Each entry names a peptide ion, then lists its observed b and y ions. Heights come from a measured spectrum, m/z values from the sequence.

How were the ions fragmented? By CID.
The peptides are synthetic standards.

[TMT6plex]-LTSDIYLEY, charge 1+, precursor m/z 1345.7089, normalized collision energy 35
* 444.3019 2 <b2>
* 531.3340 3 <b3>
* 646.3609 48 <b4>
* 759.4450 30 <b5>
* 922.5083 54 <b6>
* 1035.5924 57 <b7>
* 1164.6350 100 <b8>

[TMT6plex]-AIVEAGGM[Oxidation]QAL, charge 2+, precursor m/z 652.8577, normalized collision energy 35
* 414.2914 50 <b2>
* 513.3598 100 <b3>
* 592.2759 75 <y6>
* 642.4024 75 <b4>
* 663.3130 50 <y7>
* 713.4395 100 <b5>
* 770.4610 25 <b6>
* 792.3557 75 <y8>
* 827.4824 50 <b7>
* 891.4241 25 <y9>
* 974.5178 75 <b8>

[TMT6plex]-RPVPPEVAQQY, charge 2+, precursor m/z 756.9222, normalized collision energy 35
* 310.1397 6 <y2>
* 386.2713 17 <b1>
* 388.7527 2 <b5++>
* 438.1983 2 <y3>
* 453.2740 27 <b6++>
* 483.3241 4 <b2>
* 502.8082 19 <b7++>
* 509.2354 2 <y4>
* 538.3267 31 <b8++>
* 582.3925 53 <b3>
* 602.3560 62 <b9++>
* 608.3038 4 <y5>
* 666.3853 100 <b10++>
* 679.4453 4 <b4>
* 834.3992 4 <y7>
* 905.5406 35 <b6>
* 931.4520 69 <y8>
* 1004.6090 25 <b7>
* 1075.6461 35 <b8>
* 1127.5731 7 <y10>
* 1203.7047 35 <b9>

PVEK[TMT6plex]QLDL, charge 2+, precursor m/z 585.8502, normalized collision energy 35
* 197.1284 7 <b2>
* 247.1288 2 <y2>
* 326.1711 9 <b3>
* 342.2181 16 <b4++>
* 360.2129 2 <y3>
* 406.2474 32 <b5++>
* 462.7894 49 <b6++>
* 487.7896 9 <y6++>
* 488.2715 7 <y4>
* 520.3029 100 <b7++>
* 537.3239 2 <y7++>
* 683.4290 23 <b4>
* 811.4875 10 <b5>
* 845.5294 13 <y5>
* 924.5716 2 <b6>
* 974.5720 22 <y6>
* 1073.6404 2 <y7>

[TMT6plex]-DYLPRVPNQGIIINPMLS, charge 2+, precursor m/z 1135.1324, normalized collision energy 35
* 345.1971 7 <b1>
* 447.2272 5 <y4>
* 508.2605 6 <b2>
* 561.2701 2 <y5>
* 621.3445 11 <b3>
* 674.3542 1 <y6>
* 685.3749 6 <b10++>
* 741.9169 19 <b11++>
* 776.4374 1 <y14++>
* 787.4382 1 <y7>
* 798.4590 28 <b12++>
* 824.9638 1 <y15++>
* 855.0010 34 <b13++>
* 874.4984 6 <b5>
* 881.5059 1 <y16++>
* 912.0225 100 <b14++>
* 957.5438 1 <y9>
* 960.5489 12 <b15++>
* 973.5668 10 <b6>
* 1026.0691 66 <b16++>
* 1070.6196 5 <b7>
* 1082.6111 61 <b17++>
* 1085.6023 3 <y10>
* 1184.6625 2 <b8>
* 1296.6980 4 <y12>
* 1312.7211 4 <b9>
* 1369.7426 2 <b10>
* 1395.7665 1 <y13>
* 1482.8267 9 <b11>
* 1551.8676 1 <y14>
* 1595.9106 8 <b12>
* 1648.9203 16 <y15>
* 1708.9948 17 <b13>
* 1762.0044 3 <y16>
* 1823.0377 15 <b14>
* 1925.0677 9 <y17>

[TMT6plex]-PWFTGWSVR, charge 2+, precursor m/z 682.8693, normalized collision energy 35
* 274.1874 6 <y2>
* 327.2230 2 <b1>
* 361.2194 6 <y3>
* 513.3023 40 <b2>
* 547.2987 10 <y4>
* 604.3202 30 <y5>
* 660.3707 100 <b3>
* 705.3679 49 <y6>
* 761.4184 35 <b4>
* 818.4398 52 <b5>
* 852.4363 64 <y7>
* 1004.5192 50 <b6>
* 1038.5156 41 <y8>
* 1091.5511 61 <b7>
* 1190.6196 31 <b8>

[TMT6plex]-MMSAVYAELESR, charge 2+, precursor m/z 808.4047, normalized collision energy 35
* 262.1510 35 <y2>
* 361.2107 41 <b1>
* 391.1936 2 <y3>
* 492.2512 40 <b2>
* 504.2776 47 <y4>
* 562.7828 3 <y10++>
* 579.2832 33 <b3>
* 633.3203 11 <y5>
* 650.3203 52 <b4>
* 704.3574 18 <y6>
* 749.3887 100 <b5>
* 867.4207 44 <y7>
* 912.4521 50 <b6>
* 966.4891 33 <y8>
* 983.4892 33 <b7>
* 1037.5262 30 <y9>
* 1112.5317 76 <b8>
* 1124.5582 59 <y10>
* 1225.6158 20 <b9>
* 1255.5988 59 <y11>
* 1354.6584 46 <b10>
* 1441.6904 10 <b11>

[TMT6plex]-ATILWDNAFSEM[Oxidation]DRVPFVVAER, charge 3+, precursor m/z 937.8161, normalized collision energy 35
* 515.3391 1 <b3>
* 536.8167 6 <y9++>
* 628.4232 2 <b4>
* 817.4567 2 <y7>
* 916.5251 100 <y8>
* 929.5294 4 <b6>
* 997.9958 1 <b15++>
* 1092.5126 1 <y18++>
* 1169.5906 1 <b18++>
* 1319.1647 2 <b21++>

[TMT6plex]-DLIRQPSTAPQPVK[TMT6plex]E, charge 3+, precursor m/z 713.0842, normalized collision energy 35
* 345.1971 10 <b1>
* 351.2234 5 <y4++>
* 364.2368 10 <b4++>
* 415.2527 1 <y5++>
* 428.2661 8 <b5++>
* 458.2812 8 <b2>
* 463.7791 4 <y6++>
* 476.7925 2 <b6++>
* 499.2976 2 <y7++>
* 505.3183 20 <y2>
* 520.3085 7 <b7++>
* 570.8323 17 <b8++>
* 571.3653 16 <b3>
* 593.3375 3 <y9++>
* 604.3867 6 <y3>
* 606.3509 47 <b9++>
* 641.8638 2 <y10++>
* 654.8773 26 <b10++>
* 701.4395 100 <y4>
* 705.8931 4 <y11++>
* 718.9066 12 <b11++>
* 727.4664 8 <b4>
* 767.4330 5 <b12++>
* 783.9437 5 <y12++>
* 816.9672 14 <b13++>
* 829.4981 5 <y5>
* 840.4857 10 <y13++>
* 855.5250 4 <b5>
* 897.0278 35 <y14++>
* 926.5508 52 <y6>
* 995.5961 2 <b14++>
* 997.5880 7 <y7>
* 1039.6097 2 <b7>
* 1098.6356 3 <y8>
* 1140.6575 3 <b8>
* 1185.6677 2 <y9>
* 1211.6946 25 <b9>
* 1282.7205 5 <y10>
* 1410.7791 1 <y11>
* 1436.8059 6 <b11>
* 1632.9271 1 <b13>

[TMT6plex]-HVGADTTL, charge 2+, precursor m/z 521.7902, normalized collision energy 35
* 233.1496 16 <y2>
* 297.6817 4 <b4++>
* 334.1973 7 <y3>
* 355.1952 30 <b5++>
* 367.2291 9 <b1>
* 405.7190 58 <b6++>
* 449.2242 5 <y4>
* 456.2429 100 <b7++>
* 466.2975 26 <b2>
* 577.2828 4 <y6>
* 594.3561 16 <b4>
* 676.3512 5 <y7>
* 709.3831 28 <b5>
* 810.4307 25 <b6>
* 911.4784 2 <b7>

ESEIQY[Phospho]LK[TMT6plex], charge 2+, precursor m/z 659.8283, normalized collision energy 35
* 346.1245 12 <b3>
* 376.2757 100 <y1>
* 430.7277 58 <y4++>
* 459.2086 11 <b4>
* 487.2697 56 <y5++>
* 489.3598 90 <y2>
* 551.7910 10 <y6++>
* 587.2672 12 <b5>
* 595.3070 6 <y7++>
* 732.3895 99 <y3>
* 830.2968 18 <b6>
* 860.4481 26 <y4>
* 943.3809 23 <b7>
* 973.5321 16 <y5>